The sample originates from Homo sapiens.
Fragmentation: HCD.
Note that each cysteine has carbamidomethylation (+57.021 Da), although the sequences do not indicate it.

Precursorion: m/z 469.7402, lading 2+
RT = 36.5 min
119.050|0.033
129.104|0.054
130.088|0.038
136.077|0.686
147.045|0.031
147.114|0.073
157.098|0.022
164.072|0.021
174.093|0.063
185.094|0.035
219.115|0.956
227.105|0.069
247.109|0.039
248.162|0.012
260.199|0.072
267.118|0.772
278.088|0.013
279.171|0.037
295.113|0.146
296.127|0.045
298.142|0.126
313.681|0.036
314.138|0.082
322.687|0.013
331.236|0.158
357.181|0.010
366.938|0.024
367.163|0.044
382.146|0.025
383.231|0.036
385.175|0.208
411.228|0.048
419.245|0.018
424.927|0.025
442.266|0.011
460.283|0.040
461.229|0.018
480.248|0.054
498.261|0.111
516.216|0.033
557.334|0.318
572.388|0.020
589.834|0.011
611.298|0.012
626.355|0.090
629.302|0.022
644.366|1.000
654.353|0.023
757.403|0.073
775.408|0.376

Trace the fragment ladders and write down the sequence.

Neutral mass 937.466 Da (precursor m/z 469.7402, 2+).

y series read C-terminus first; origin at water plus a proton (19.018):
y1 147.114: +128.096 = K
y2 260.199: +113.085 = L/I
y3 331.236: +71.037 = A
y4 460.283: +129.047 = E
y5 557.334: +97.051 = P
y6 644.366: +87.032 = S
y7 775.408: +131.042 = M
From the last y ion to the intact peptide (MH+): 163.07 = Y

Stepping through the b ions from the N-terminus, beginning from a proton (1.007):
b2 295.113: +294.106 = possibly F + M(+15.99), or M + Y
b3 382.146: +87.033 = S

The matched peptide reads YMSPEALK and has a calculated mass of 937.458 Da. These steps cannot tell L from I.

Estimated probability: 0.99
Ions assigned: 129.104: y1-18, 130.088: y1-17, 136.077: Y immonium, 147.114: y1, 157.098: internal-SP-28, 185.094: internal-SP, 227.105: internal-PE, 260.199: y2, 267.118: a2, 279.171: y5^2, 295.113: b2, 296.127: internal-SPE-18, 298.142: internal-PEA, 313.681: y6-18^2, 314.138: internal-SPE, 322.687: y6^2, 331.236: y3, 382.146: b3, 385.175: internal-SPEA, 411.228: internal-PEAL, 442.266: y4-18, 460.283: y4, 461.229: precursor-17^2, 557.334: y5, 626.355: y6-18, 644.366: y6, 757.403: y7-18, 775.408: y7